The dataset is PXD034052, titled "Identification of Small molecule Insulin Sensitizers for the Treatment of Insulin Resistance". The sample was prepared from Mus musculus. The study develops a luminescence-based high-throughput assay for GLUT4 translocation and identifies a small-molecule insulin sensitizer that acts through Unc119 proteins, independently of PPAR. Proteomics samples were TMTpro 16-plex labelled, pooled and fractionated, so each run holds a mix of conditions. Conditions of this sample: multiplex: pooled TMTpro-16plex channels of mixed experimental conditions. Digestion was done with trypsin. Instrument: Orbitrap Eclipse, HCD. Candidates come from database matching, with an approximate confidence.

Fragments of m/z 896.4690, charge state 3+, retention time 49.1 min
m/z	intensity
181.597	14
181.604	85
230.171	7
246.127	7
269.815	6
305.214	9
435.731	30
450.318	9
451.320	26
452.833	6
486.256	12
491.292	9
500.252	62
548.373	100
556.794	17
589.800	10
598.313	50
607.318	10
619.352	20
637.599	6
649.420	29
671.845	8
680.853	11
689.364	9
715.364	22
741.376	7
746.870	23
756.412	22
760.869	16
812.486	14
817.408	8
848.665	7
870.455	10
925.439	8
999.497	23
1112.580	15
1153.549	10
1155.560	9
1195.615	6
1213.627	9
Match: (+304.21)-WQHNEITFC(+57.02)IQNYTPK(+304.21)
Assignment confidence: 99%
Other candidates: -
Modifications: a TMTpro tag on the N-terminus, carbamidomethylation on C9 and a TMTpro tag on K16
Chemical formula: C110[13C]14H185N27[15N]4O33S
Calculated mass: 2686.3823 Da
Mass error: +1.1 ppm
Intensity explained: 66%
Bond coverage: 14 of 15
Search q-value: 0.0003
Species: Mus musculus
Assignments: {"305.21": "whole tag", "435.73": "b4++", "451.32": "y1", "491.29": "b1", "500.25": "b5++", "548.37": "y2", "556.79": "b6++", "598.31": "b7-H2O++", "607.32": "b7++", "619.35": "b2", "649.42": "y3", "671.85": "b8-H2O++", "680.85": "b8++", "756.41": "b3", "760.87": "b9++", "812.49": "y4", "817.41": "b10++", "870.46": "b4", "999.50": "b5", "1112.58": "b6", "1195.62": "b7-H2O", "1213.63": "b7"}